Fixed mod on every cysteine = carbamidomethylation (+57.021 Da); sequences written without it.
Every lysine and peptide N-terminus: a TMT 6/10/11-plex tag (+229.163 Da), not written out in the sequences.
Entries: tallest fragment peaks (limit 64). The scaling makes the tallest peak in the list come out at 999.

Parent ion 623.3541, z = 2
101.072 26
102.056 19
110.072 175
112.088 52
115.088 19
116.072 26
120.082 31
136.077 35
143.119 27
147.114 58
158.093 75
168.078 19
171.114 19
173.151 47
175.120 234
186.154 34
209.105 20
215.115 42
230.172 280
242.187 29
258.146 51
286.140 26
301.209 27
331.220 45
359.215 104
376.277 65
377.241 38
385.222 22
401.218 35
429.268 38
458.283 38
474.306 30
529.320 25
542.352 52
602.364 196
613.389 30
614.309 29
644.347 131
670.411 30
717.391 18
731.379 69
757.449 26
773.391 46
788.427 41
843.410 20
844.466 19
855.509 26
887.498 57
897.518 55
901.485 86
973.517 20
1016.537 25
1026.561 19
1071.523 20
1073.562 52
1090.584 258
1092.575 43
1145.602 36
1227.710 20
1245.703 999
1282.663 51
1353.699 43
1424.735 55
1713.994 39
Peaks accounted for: [(175.120, "y1+"), (602.364, "y6+"), (717.391, "y7+"), (788.427, "y8+"), (887.498, "y9+"), (359.215, "b1+"), (458.283, "b2+"), (529.320, "b3+"), (644.347, "b4+"), (731.379, "b5+"), (844.466, "b6+"), (901.485, "b7+"), (158.093, "y1-NH3+"), (215.115, "y2-NH3+"), (385.222, "y4-NH3+"), (331.220, "a1+"), (1245.703, "precursor+"), (258.146, "int SLG"), (286.140, "int VAD"), (102.056, "immonium E"), (112.088, "immonium R-NH3"), (230.172, "whole tag")]
Match: EVADSLGLGR (99%)
Calculated mass: 1244.6928 Da
Error: +0.7 ppm
Intensity explained: 59%
Source protein: Probable periplasmic serine endoprotease DegP-like (H16_A2560, Q0K8M8)
Measured neutral mass: 1244.694 Da
Order taken from the database: L8-G9

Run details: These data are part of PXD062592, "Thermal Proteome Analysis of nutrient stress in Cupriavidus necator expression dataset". The biological material was derived from Cupriavidus necator H16. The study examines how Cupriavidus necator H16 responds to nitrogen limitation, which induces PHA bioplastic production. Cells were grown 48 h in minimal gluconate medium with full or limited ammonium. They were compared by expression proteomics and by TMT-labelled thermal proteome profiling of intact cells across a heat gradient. Conditions of this sample: strain: H16; material: cells. Digest: trypsin. Data were collected on Q Exactive. Multiply charged fragments may be listed at their singly charged m/z, since the data were charge-deconvoluted.